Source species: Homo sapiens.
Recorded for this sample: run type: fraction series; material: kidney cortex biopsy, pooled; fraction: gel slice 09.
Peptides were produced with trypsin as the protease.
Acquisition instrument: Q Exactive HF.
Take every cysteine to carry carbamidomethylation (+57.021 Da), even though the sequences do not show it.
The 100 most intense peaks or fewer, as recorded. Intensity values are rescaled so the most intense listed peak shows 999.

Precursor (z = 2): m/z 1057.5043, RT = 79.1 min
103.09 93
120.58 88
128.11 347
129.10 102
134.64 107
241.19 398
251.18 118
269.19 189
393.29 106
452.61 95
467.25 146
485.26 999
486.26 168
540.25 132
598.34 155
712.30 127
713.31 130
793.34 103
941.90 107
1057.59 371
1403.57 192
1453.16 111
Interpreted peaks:
a1 128.11
y1-H2O 129.10
a2 241.19
b2-H2O 251.18
b2 269.19
b4-H2O 467.25
b4 485.26
y4 540.25
b5 598.34
y6 712.30
y12 1403.57
Proposed sequence: [Acetyl]-LLTDILGIEDYNGDMDFK
Probability correct: 40%